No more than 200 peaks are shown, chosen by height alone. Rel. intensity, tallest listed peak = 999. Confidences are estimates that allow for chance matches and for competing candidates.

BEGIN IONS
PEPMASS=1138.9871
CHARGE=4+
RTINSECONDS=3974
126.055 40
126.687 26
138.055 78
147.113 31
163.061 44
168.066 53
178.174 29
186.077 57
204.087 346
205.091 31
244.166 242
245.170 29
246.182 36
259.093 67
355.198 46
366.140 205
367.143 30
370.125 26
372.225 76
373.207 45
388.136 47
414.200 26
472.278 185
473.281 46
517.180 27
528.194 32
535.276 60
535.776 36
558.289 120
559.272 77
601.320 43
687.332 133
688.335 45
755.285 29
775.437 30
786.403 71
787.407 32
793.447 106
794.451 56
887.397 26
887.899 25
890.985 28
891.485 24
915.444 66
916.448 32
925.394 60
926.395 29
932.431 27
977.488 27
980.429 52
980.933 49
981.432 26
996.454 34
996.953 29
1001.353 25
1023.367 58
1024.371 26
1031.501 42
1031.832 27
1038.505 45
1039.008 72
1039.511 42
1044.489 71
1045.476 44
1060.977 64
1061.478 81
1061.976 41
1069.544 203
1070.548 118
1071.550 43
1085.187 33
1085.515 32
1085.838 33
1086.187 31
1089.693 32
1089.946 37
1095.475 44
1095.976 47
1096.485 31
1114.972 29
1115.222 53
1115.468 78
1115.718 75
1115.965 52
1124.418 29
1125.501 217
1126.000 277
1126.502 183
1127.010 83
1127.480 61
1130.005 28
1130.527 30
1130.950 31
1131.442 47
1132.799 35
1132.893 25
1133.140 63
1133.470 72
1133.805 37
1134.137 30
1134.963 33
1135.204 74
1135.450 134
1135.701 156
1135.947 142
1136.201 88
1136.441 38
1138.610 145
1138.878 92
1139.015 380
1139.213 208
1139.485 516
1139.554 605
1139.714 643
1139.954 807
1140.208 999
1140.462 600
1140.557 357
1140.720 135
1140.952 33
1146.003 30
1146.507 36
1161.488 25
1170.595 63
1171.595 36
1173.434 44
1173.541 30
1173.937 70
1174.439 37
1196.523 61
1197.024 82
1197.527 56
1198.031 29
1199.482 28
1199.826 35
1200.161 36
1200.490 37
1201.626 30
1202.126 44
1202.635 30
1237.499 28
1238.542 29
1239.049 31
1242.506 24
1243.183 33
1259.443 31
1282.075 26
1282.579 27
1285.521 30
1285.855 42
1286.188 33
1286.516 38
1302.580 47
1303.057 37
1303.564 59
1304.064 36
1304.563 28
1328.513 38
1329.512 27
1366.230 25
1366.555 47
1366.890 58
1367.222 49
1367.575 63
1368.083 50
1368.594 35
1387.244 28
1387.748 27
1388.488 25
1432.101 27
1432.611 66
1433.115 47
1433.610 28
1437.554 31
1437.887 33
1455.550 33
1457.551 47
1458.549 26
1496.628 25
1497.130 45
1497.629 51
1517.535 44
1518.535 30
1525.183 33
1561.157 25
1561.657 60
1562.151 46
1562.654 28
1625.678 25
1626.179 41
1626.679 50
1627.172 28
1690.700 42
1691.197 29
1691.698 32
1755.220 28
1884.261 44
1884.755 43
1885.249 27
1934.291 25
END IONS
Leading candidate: EEKPPVLPPTEEEEEEEEEPEEEEEEEEEEEVQ[Deamidated]GEQPK selected as M+1
Est. probability: 65%
Alternative assignments: EEKPPVLPPTEEEEEEEEEPEEEEEEEEEEEVQGEQ[Deamidated]PK selected as M+1 (confidence 25%)
Interpreted peaks under the best match: 147.113 -> y1+, 244.166 -> y2+, 245.170 -> y2+ M+1, 259.093 -> b2+, 355.198 -> y3-NH3+, 370.125 -> EEE-H2O internal, 372.225 -> y3+, 388.136 -> EEE internal, 517.180 -> EEEE internal, 558.289 -> y5+, 687.332 -> y6+, 688.335 -> y6+ M+1, 775.437 -> b7-H2O+, 786.403 -> y7+, 787.407 -> y7+ M+1, 793.447 -> b7+, 794.451 -> b7+ M+1, 915.444 -> y8+, 916.448 -> y8+ M+1, 996.454 -> b17++, 996.953 -> b17++ M+1, 1044.489 -> y9+, 1060.977 -> b18++, 1061.478 -> b18++ M+1, 1061.976 -> b18++ M+2, 1125.501 -> b19++, 1126.000 -> b19++ M+1, 1126.502 -> b19++ M+2, 1127.010 -> b19++ M+3, 1238.542 -> b21++, 1239.049 -> b21++ M+1, 1302.580 -> y11+, 1303.057 -> b22++, 1303.564 -> b22++ M+1, 1304.064 -> b22++ M+2, 1304.563 -> b22++ M+3, 1432.101 -> b24++, 1432.611 -> b24++ M+1, 1433.115 -> b24++ M+2, 1433.610 -> b24++ M+3, 1496.628 -> b25++, 1497.130 -> b25++ M+1, 1497.629 -> b25++ M+2, 1561.157 -> b26++, 1561.657 -> b26++ M+1, 1562.151 -> b26++ M+2, 1562.654 -> b26++ M+3, 1625.678 -> b27++, 1626.179 -> b27++ M+1, 1626.679 -> b27++ M+2, 1627.172 -> b27++ M+3

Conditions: Experimental condition: organism: Mus musculus; material: brain; treatment: sialidase. Proteolytic enzyme: trypsin. Mass spectrometer: Orbitrap Fusion Lumos. Fragmentation method: HCD.